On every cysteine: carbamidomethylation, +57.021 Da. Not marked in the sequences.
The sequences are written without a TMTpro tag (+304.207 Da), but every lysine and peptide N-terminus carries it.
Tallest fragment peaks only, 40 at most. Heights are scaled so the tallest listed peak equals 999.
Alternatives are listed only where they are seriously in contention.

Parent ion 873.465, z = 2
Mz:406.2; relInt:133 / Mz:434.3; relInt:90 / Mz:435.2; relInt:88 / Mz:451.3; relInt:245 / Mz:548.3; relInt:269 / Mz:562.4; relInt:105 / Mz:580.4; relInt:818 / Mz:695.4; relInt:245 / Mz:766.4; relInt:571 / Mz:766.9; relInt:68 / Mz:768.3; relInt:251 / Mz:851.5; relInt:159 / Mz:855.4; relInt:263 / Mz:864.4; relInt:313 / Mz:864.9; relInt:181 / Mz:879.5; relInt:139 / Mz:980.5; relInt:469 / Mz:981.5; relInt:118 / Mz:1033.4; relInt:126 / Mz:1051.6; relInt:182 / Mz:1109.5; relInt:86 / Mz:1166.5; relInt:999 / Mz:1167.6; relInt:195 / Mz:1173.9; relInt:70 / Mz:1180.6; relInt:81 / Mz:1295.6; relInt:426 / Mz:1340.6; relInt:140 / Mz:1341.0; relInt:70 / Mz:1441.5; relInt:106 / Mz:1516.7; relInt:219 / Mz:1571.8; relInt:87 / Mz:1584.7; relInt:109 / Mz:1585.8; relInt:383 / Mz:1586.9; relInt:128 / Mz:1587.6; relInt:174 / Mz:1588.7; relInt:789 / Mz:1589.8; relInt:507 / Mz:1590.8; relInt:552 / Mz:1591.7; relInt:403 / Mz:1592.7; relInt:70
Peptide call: TCAELTADEK (prob. 99%)
Elemental formula: C61[13C]14H126N14[15N]4O26S | Bonds covered: 7 of 9 | Protein: dITP/XTP pyrophosphatase (KY5_3039c, A0A291Q987) | Protein positions: 169-178 | Species: Streptomyces formicae
Matched peaks:
Mz:406.2; relInt:133; ion:b1 / Mz:434.3; relInt:90; ion:y1-NH3 or y5++ / Mz:435.2; relInt:88; ion:n/a / Mz:451.3; relInt:245; ion:y1 / Mz:548.3; relInt:269; ion:b2-H2O / Mz:562.4; relInt:105; ion:n/a / Mz:580.4; relInt:818; ion:y2 / Mz:695.4; relInt:245; ion:y3 / Mz:766.4; relInt:571; ion:y4 or b4 / Mz:766.9; relInt:68; ion:n/a / Mz:768.3; relInt:251; ion:n/a / Mz:851.5; relInt:159; ion:a5 / Mz:855.4; relInt:263; ion:n/a / Mz:864.4; relInt:313; ion:p-H2O++ / Mz:864.9; relInt:181; ion:n/a / Mz:879.5; relInt:139; ion:b5 / Mz:980.5; relInt:469; ion:y6 or b6 / Mz:981.5; relInt:118; ion:n/a / Mz:1033.4; relInt:126; ion:b7-H2O / Mz:1051.6; relInt:182; ion:b7 / Mz:1109.5; relInt:86; ion:y7 / Mz:1166.5; relInt:999; ion:b8 / Mz:1167.6; relInt:195; ion:b8 isotope / Mz:1173.9; relInt:70; ion:n/a / Mz:1180.6; relInt:81; ion:y8 / Mz:1295.6; relInt:426; ion:b9 / Mz:1340.6; relInt:140; ion:y9 / Mz:1341.0; relInt:70; ion:n/a / Mz:1441.5; relInt:106; ion:n/a / Mz:1516.7; relInt:219; ion:n/a / Mz:1571.8; relInt:87; ion:n/a / Mz:1584.7; relInt:109; ion:n/a / Mz:1585.8; relInt:383; ion:n/a / Mz:1586.9; relInt:128; ion:n/a / Mz:1587.6; relInt:174; ion:n/a / Mz:1588.7; relInt:789; ion:n/a / Mz:1589.8; relInt:507; ion:n/a / Mz:1590.8; relInt:552; ion:n/a / Mz:1591.7; relInt:403; ion:n/a / Mz:1592.7; relInt:70; ion:n/a

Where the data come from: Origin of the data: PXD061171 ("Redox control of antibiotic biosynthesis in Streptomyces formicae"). Sample organism: Streptomyces formicae. Experimental condition: material: whole-cell biomass; medium: SFM agar; time: 5 days growth. The enzyme used for digestion was trypsin. The peptide ions were fragmented by CID; the mass spectrometer was Orbitrap Eclipse. Fragment masses are of low resolution, good to about 0.5 m/z.